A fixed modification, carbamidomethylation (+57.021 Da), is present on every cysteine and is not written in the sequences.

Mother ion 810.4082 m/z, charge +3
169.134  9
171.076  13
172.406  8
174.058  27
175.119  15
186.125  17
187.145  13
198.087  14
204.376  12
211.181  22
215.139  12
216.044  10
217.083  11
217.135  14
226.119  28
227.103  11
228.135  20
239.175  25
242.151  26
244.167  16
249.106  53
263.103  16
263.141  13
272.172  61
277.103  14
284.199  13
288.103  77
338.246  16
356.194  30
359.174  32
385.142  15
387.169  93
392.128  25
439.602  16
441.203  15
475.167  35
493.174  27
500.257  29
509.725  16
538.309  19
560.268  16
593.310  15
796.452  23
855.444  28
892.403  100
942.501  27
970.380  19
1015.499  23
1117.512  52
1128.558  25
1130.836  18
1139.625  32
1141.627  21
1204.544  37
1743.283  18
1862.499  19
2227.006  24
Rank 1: [Acetyl]-MNVIQNLLSAVSPQPDGDFVDK (90%)
Formula: C106H169N27O36S | Calculated mass: 2428.1944 Da | Mass error: +3.4 ppm | Bond coverage: 8 of 21 | Observed mass: 2428.203 Da | Order taken from the database: Q5-L7, L8-V11, P13-Q14, P15-K22
What each peak is:
y8	892.403
y10	1117.512
y11	1204.544
y21(2+)	1128.558
b1	174.058
b2	288.103
b3	387.169
b4	500.257
b7	855.444
a3	359.174
internal IQN	356.194

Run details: Enzymatic digestion was performed using trypsin. Ion dissociation was performed by HCD.